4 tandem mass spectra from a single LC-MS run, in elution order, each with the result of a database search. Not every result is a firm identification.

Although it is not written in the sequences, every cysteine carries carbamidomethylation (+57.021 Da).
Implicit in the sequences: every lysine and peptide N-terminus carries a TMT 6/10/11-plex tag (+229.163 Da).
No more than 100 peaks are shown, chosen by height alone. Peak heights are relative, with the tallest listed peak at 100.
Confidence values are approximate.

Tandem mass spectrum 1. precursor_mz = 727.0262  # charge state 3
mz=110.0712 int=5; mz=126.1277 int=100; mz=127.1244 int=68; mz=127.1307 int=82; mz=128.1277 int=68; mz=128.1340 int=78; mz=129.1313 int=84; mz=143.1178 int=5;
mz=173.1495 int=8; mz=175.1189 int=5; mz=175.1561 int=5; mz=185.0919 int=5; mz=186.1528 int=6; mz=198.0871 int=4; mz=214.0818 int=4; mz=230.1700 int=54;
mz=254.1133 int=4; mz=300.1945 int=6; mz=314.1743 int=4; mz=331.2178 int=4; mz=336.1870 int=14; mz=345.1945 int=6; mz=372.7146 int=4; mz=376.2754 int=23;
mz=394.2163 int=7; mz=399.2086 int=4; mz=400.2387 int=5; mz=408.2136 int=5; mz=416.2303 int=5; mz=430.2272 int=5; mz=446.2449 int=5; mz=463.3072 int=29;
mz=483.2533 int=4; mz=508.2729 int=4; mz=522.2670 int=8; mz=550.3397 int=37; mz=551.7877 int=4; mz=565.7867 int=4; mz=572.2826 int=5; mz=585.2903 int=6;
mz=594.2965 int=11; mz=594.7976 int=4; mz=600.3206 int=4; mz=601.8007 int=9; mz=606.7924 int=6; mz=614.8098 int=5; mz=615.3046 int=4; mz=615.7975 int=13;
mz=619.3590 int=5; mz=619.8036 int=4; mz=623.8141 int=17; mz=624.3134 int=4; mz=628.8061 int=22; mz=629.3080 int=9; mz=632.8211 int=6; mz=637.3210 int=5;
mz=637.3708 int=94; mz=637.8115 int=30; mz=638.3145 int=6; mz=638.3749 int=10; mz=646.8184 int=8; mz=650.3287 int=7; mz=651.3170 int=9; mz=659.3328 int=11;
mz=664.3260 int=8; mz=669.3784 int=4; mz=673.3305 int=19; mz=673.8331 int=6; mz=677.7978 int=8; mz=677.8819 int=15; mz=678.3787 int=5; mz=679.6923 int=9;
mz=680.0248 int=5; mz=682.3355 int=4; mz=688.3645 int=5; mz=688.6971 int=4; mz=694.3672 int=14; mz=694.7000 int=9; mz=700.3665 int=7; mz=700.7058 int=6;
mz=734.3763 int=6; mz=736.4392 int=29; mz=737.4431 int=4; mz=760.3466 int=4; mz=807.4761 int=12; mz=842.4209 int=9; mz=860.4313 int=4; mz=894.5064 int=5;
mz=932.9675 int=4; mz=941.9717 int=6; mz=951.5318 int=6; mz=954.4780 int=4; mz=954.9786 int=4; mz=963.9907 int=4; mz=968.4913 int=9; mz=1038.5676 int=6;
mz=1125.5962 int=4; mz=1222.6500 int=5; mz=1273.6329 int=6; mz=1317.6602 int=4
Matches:
* TS[Phospho]RDTSPSSGSAVSSSK, 0.65
* TSRDTS[Phospho]PSSGSAVSSSK, 0.10
* TSRDT[Phospho]SPSSGSAVSSSK, 0.10
* T[Phospho]SRDTSPSSGSAVSSSK, 0.10
Annotation (first sequence):
tag reporter: 126.1277
tag reporter: 127.1244
tag reporter: 127.1307
tag reporter: 128.1277
tag reporter: 128.1340
tag reporter: 129.1313
int SP: 185.0919
intact tag: 230.1700
b1: 331.2178
b4-H3PO4 2+: 336.1870
y1: 376.2754
b2-H3PO4: 400.2387
b6-H3PO4 2+: 430.2272
y2: 463.3072
b8-H3PO4 2+: 522.2670
y3: 550.3397
b9-H3PO4 2+: 565.7867
b10-H3PO4 2+: 594.2965
b10-H3PO4 2+ iso1: 594.7976
y4-H2O: 619.3590
y4: 637.3708
b11-H3PO4 2+: 637.8115
b11-H3PO4 2+ iso1: 638.3145
y4 iso1: 638.3749
b12-H3PO4 2+: 673.3305
b12-H3PO4 2+ iso1: 673.8331
b11-H2O 2+: 677.7978
p-H3PO4 3+: 694.3672
p-H3PO4 3+ iso1: 694.7000
y5: 736.4392
y5 iso1: 737.4431
y6: 807.4761
y7: 894.5064
y8: 951.5318
y9: 1038.5676
y10: 1125.5962
y11: 1222.6500

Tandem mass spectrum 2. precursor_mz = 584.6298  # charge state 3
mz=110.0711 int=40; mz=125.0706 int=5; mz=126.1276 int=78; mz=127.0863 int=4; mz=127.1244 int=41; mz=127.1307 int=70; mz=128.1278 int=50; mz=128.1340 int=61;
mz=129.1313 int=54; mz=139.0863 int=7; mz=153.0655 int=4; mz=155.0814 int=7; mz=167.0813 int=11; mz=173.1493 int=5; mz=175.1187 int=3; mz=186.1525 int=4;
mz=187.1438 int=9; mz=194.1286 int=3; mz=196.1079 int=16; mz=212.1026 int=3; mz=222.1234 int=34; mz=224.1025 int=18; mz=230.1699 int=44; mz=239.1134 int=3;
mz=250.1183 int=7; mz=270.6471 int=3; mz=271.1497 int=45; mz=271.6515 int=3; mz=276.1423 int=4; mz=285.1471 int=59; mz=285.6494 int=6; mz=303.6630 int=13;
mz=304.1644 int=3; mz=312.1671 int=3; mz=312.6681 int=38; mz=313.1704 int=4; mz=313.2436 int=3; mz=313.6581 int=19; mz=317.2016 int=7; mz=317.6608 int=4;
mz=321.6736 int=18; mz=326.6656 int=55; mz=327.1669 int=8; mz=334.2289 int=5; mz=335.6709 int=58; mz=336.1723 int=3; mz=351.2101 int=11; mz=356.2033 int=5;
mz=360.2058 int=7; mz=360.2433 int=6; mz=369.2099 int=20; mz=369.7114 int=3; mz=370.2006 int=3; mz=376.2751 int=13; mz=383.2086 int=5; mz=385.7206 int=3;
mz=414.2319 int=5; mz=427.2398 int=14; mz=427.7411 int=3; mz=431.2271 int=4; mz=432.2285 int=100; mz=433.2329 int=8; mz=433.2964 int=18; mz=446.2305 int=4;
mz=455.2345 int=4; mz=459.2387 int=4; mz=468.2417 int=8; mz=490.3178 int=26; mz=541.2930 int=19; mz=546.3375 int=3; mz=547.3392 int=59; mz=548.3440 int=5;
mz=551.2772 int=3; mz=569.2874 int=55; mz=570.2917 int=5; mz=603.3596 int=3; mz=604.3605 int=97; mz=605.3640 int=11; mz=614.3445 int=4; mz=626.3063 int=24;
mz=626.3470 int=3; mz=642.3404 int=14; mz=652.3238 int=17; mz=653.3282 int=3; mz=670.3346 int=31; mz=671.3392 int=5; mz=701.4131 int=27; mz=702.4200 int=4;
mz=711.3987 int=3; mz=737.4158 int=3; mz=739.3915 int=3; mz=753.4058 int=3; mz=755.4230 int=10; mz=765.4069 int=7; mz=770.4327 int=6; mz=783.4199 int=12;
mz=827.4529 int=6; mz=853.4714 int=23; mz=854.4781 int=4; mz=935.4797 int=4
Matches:
* SDHTLTS[Phospho]PGGGGK, 0.95
Elemental formula: C65[13C]8H121N18[15N]2O27P
Annotation:
imm H: 110.0711
tag reporter: 126.1276
int PG-CO: 127.0863
tag reporter: 127.1244
tag reporter: 127.1307
tag reporter: 128.1278
tag reporter: 128.1340
tag reporter: 129.1313
int PG: 155.0814
int PGG: 212.1026
intact tag: 230.1699
int HT: 239.1134
b3-H2O 2+: 276.1423
b3 2+: 285.1471
b3 2+ iso1: 285.6494
b1: 317.2016
b4-H2O 2+: 326.6656
b4-H2O 2+ iso1: 327.1669
b4 2+: 335.6709
b4 2+ iso1: 336.1723
y6 2+: 351.2101
y1: 376.2751
b5-H2O 2+: 383.2086
y7-H3PO4 2+: 385.7206
b2: 432.2285
b2 iso1: 433.2329
y2: 433.2964
y3: 490.3178
a3: 541.2930
y4: 547.3392
y4 iso1: 548.3440
b3-H2O: 551.2772
b3: 569.2874
b3 iso1: 570.2917
y5: 604.3605
y5 iso1: 605.3640
a4: 642.3404
b4-H2O: 652.3238
b4-H2O iso1: 653.3282
b4: 670.3346
b4 iso1: 671.3392
y6: 701.4131
y6 iso1: 702.4200
a5: 755.4230
b5-H2O: 765.4069
y7-H3PO4: 770.4327
b5: 783.4199

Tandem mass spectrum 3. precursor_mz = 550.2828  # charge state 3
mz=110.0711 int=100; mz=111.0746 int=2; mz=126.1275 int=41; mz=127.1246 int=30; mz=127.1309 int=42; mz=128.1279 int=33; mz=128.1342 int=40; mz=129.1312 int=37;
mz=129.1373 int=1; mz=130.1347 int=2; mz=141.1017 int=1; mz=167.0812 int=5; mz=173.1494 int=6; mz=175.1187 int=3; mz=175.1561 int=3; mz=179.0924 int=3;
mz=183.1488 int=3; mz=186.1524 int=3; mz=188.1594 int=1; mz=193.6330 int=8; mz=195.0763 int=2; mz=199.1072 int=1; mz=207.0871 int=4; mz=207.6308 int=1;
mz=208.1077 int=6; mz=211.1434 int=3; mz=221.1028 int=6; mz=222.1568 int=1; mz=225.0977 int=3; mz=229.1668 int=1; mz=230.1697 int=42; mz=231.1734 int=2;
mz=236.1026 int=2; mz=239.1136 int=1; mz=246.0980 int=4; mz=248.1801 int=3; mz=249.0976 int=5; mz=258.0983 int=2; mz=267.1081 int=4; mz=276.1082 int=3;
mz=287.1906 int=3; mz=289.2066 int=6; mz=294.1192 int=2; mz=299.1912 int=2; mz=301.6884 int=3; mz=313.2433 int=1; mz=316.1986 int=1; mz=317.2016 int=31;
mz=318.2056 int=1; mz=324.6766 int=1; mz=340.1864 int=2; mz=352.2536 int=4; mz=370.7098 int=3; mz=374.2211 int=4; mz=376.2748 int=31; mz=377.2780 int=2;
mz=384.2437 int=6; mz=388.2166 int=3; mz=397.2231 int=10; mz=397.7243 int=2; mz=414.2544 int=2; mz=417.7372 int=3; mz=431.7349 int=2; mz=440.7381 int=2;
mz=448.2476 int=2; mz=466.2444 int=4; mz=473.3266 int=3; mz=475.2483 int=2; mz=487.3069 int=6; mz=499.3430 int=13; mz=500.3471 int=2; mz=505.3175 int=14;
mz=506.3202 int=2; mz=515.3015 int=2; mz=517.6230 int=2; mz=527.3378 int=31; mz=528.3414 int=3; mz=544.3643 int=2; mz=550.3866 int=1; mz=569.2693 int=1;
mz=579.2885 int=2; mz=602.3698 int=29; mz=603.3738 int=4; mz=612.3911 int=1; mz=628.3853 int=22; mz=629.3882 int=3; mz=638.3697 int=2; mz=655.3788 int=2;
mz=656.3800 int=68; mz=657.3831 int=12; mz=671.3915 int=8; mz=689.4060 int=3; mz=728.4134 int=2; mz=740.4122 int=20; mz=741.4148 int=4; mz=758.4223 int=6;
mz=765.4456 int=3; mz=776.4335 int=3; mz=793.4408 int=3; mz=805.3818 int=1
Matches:
* SPLEHSS[Phospho]PEK, 0.60
* SPLEHS[Phospho]SPEK, 0.40
Annotation (first sequence):
imm H: 110.0711
imm H iso1: 111.0746
tag reporter: 126.1275
tag reporter: 127.1246
tag reporter: 127.1309
tag reporter: 128.1279
tag reporter: 128.1342
tag reporter: 129.1312
tag reporter: 129.1373
tag reporter: 130.1347
int PL-CO: 183.1488
int HS-H2O: 207.0871
int PL: 211.1434
int HS: 225.0977
intact tag: 230.1697
intact tag iso1: 231.1734
int EH-CO: 239.1136
int EH-H2O: 249.0976
int EH: 267.1081
a1: 289.2066
y3 2+: 301.6884
b1: 317.2016
b1 iso1: 318.2056
int PLE: 340.1864
y1: 376.2748
y1 iso1: 377.2780
b5-H2O 2+: 388.2166
b5 2+: 397.2231
b5 2+ iso1: 397.7243
b2: 414.2544
b6-H2O 2+: 431.7349
b6 2+: 440.7381
y6-H3PO4 2+: 448.2476
b7-H3PO4 2+: 475.2483
y2-H2O: 487.3069
a3: 499.3430
a3 iso1: 500.3471
y2: 505.3175
y2 iso1: 506.3202
p-H3PO4 3+: 517.6230
b3: 527.3378
b3 iso1: 528.3414
y3: 602.3698
y3 iso1: 603.3738
a4: 628.3853
a4 iso1: 629.3882
b4-H2O: 638.3697
b4: 656.3800
b4 iso1: 657.3831
y4-H3PO4: 671.3915
y5-H3PO4: 758.4223
a5: 765.4456
b5: 793.4408

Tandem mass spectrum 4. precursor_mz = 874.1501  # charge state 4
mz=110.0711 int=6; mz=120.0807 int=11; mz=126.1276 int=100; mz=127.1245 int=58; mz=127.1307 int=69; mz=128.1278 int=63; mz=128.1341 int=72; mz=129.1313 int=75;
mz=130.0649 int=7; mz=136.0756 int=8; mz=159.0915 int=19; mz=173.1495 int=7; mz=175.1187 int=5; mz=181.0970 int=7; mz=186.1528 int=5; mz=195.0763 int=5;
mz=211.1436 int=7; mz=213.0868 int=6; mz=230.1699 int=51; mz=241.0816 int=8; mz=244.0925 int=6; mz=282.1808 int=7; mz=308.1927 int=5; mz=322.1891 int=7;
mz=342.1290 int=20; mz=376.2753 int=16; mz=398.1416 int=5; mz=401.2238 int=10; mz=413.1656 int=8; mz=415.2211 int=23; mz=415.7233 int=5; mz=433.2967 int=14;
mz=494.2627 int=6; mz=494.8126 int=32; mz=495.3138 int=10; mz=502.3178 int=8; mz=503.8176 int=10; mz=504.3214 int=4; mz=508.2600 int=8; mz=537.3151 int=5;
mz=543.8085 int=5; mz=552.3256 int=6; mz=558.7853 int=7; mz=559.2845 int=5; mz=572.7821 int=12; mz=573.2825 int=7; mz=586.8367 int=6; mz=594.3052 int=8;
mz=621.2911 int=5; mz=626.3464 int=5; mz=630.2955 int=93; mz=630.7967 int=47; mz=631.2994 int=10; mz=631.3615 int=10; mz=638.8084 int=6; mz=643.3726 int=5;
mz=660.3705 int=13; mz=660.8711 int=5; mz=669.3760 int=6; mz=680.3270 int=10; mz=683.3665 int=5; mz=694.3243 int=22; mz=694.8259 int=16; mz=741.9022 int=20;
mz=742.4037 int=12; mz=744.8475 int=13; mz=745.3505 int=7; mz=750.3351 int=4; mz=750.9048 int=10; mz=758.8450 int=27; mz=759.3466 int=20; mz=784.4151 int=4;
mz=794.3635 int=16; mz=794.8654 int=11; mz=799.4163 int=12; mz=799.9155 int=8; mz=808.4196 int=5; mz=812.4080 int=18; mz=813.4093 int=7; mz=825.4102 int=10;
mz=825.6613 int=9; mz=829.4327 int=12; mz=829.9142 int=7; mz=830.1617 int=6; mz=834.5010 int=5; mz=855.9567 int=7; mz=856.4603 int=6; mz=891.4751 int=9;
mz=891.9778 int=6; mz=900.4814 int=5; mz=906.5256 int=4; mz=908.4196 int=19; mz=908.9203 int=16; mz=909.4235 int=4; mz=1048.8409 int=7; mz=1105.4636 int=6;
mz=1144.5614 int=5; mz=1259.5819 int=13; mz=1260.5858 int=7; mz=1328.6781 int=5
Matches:
* GRAEGEWEDQEALDY[Phospho]FSDKES[Phospho]GK, 0.80
* GRAEGEWEDQEALDYFS[Phospho]DKES[Phospho]GK, 0.15
Annotation (first sequence):
imm F: 120.0807
tag reporter: 126.1276
tag reporter: 127.1245
tag reporter: 127.1307
tag reporter: 128.1278
tag reporter: 128.1341
tag reporter: 129.1313
imm Y: 136.0756
imm W: 159.0915
intact tag: 230.1699
int DQ: 244.0925
b4 2+: 322.1891
y1: 376.2753
b6 2+: 415.2211
b6 2+ iso1: 415.7233
y2: 433.2967
y5-H3PO4 2+: 494.8126
y5-H3PO4 2+ iso1: 495.3138
y3-H3PO4: 502.3178
b7 2+: 508.2600
y6-H3PO4 2+: 552.3256
b8 2+: 572.7821
b8 2+ iso1: 573.2825
b9-H2O 2+: 621.2911
b4-NH3: 626.3464
b9 2+: 630.2955
b9 2+ iso1: 630.7967
b9 2+ iso2: 631.2994
y4-H3PO4: 631.3615
b4: 643.3726
y8-H3PO4 2+: 669.3760
b5-NH3: 683.3665
b10 2+: 694.3243
b10 2+ iso1: 694.8259
b11-NH3 2+: 750.3351
b11 2+: 758.8450
b11 2+ iso1: 759.3466
b12 2+: 794.3635
b12 2+ iso1: 794.8654
b6-NH3: 812.4080
b6-NH3 iso1: 813.4093
b6: 829.4327
b14 2+: 908.4196
b14 2+ iso1: 908.9203
b14 2+ iso2: 909.4235
b8: 1144.5614
b9: 1259.5819
b9 iso1: 1260.5858

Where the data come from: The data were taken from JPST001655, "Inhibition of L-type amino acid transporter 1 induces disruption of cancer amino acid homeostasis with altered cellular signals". The sample was taken from Homo sapiens. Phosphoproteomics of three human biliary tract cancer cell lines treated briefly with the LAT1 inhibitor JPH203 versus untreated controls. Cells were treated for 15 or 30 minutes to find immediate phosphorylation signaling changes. Recorded for this sample: material: biliary tract cancer cells; strain: KKU-100; time: 15 min; extract: Fe(III)-IMAC phosphopeptide enrichment. Proteolysis was carried out with trypsin. These spectra were measured on Q Exactive.